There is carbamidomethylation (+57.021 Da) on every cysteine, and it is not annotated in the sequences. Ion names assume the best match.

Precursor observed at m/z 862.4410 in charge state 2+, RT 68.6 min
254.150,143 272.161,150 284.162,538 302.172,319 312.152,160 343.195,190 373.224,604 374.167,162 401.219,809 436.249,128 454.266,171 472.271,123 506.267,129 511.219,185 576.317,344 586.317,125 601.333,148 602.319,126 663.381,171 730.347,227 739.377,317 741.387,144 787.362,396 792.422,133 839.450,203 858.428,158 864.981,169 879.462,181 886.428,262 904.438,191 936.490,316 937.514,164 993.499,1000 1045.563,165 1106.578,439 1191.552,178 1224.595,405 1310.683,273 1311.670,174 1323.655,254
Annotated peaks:
254.150	b3+
373.224	y3-H2O+
401.219	b4+
576.317	y5+
730.347	b7+
739.377	y6+
787.362	b8+
886.428	b9+
937.514	y8+
1224.595	y11+
1323.655	y12+
Likeliest peptide: [+26.0157]-LGGFVDDGVVYGQLMK, probability 0.90
Modifications: an acetaldehyde adduct on the N-terminus
Calculated monoisotopic mass: 1722.8651 Da
Share of listed intensity explained: 37%
Backbone bonds with an ion: 8 of 15
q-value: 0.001

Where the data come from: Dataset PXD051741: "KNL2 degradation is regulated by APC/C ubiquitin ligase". The sample was taken from Arabidopsis thaliana. Sample conditions: extract: IgG bead affinity purification, in-gel tryptic digest. Digestion of the proteins employed trypsin. The instrument used was maXis.